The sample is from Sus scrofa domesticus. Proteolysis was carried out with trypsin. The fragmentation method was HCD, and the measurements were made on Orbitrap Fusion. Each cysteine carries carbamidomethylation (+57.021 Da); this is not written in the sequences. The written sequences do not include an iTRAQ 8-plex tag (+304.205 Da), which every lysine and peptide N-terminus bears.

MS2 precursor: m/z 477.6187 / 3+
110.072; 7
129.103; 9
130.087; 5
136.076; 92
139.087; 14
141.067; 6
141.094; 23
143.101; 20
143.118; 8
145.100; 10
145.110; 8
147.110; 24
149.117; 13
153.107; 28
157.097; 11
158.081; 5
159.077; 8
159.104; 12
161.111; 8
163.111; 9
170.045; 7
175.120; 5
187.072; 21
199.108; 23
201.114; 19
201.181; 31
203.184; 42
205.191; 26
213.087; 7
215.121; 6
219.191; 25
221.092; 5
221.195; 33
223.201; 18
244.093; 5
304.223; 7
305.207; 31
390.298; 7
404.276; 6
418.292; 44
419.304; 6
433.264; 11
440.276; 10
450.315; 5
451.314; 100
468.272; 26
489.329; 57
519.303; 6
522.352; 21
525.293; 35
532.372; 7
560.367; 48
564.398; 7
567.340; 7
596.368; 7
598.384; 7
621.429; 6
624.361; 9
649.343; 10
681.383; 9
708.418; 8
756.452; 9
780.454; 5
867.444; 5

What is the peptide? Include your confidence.
YGVGEGLK (confidence 0.99)

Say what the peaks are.
y1: 451.314
y2: 564.398
b1: 468.272
b2: 525.293
b3: 624.361
b4: 681.383
b6: 867.444
a1: 440.276
a3: 596.368
int. GEG: 244.093
immonium Y: 136.076

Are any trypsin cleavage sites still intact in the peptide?
It has none.

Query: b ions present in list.
b1, b2, b3, b4 and b6.